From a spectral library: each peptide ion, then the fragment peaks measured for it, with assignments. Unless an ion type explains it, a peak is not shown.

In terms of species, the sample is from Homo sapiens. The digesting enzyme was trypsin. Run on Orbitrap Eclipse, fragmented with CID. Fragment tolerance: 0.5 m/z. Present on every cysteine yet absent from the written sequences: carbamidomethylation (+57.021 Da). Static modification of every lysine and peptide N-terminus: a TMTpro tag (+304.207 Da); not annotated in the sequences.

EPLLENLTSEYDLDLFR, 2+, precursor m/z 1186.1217
434.23 <33> "b1"
435.23 <21> "y3"
616.43 <6> "a3"
644.37 <14> "b3"
663.37 <27> "y5"
664.43 <7> "y5 isotope"
757.42 <11> "b4"
778.39 <7> "y6"
886.47 <24> "b5"
887.65 <8> "b5 isotope"
941.43 <15> "y7"
969.66 <9> "y16++"
1000.56 <14> "b6"
1070.41 <7> "y8"
1113.57 <17> "b7"
1114.49 <8> "b7 isotope"
1157.54 <13> "y9"
1158.57 <9> "y9 isotope"
1214.60 <6> "b8"
1258.57 <24> "y10"
1259.52 <11> "y10 isotope"
1371.62 <10> "y11"
1372.74 <7> "y11 isotope"
1430.64 <7> "b10"
1468.75 <6> "y12-NH3"
1485.67 <28> "y12"
1486.58 <7> "y12 isotope"
1614.68 <22> "y13"
1615.58 <11> "y13 isotope"
1708.75 <21> "b12"
1709.73 <9> "b12 isotope"
1727.77 <14> "y14"
1728.69 <17> "y14 isotope"
1936.79 <23> "b14"
1937.83 <100> "y16"
1938.84 <59> "y16 isotope"
Posterior probability: 99%

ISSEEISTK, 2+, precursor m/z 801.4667
418.35 <57> "b1"
451.32 <46> "y1"
505.22 <26> "b2"
552.42 <25> "y2"
639.34 <72> "y3"
640.47 <20> "y3 isotope"
721.35 <31> "b4"
752.54 <72> "y4"
792.55 <39> "precursor-H2O++"
850.32 <54> "b5"
851.35 <17> "b5 isotope"
881.41 <22> "y5"
963.47 <69> "b6"
964.64 <29> "b6 isotope"
1010.47 <16> "y6"
1050.50 <25> "b7"
1097.41 <25> "y7"
1133.56 <19> "b8-H2O"
1151.53 <23> "b8"
1184.51 <100> "y8"
1185.59 <28> "y8 isotope"
Posterior probability: 99%